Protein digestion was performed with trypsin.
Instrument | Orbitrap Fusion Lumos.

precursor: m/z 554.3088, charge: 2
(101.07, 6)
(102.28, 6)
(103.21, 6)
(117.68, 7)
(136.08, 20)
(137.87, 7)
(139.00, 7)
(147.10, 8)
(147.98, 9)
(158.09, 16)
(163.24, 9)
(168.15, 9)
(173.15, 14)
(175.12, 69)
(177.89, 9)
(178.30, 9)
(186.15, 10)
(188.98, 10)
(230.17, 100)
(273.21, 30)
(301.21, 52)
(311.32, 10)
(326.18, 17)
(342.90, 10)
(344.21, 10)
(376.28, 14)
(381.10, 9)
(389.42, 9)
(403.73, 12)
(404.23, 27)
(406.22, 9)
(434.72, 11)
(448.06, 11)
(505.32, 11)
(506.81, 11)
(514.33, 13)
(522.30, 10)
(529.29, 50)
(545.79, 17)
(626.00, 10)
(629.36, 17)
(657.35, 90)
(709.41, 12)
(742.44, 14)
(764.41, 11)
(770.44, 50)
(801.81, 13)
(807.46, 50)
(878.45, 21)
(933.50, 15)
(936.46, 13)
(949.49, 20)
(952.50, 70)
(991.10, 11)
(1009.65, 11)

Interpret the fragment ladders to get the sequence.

Precursor (2+) at m/z 554.3088: neutral mass 1106.603 Da.

b series, read from the N-terminus, beginning at a proton (1.007):
b1 344.21: +343.20 = N with the terminal +229.16
b3 529.29: +185.08 = a gap (could be A + N, or G + Q, in either order)
b4 657.35: +128.06 = Q
b5 770.44: +113.09 = L/I
b6 933.50: +163.06 = Y
Remainder from the last b ion to MH+ minus water: 156.10 = R

Together the steps give [+229.1629]-N<185.08>QLYR, with each open stretch written as its mass. L is written for L/I.

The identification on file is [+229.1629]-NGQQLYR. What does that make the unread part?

185.08: GQ, 185.080 by calculation
The whole peptide comes to 1106.604 Da, against 1106.603 measured.

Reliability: probable
Fragment assignments: 101.07 immonium Q, 136.08 immonium Y, 158.09 y1-NH3, 175.12 y1, 230.17 tag ion, 344.21 b1, 529.29 b3, 545.79 precursor-NH3++, 657.35 b4, 742.44 a5, 764.41 y6, 770.44 b5, 933.50 b6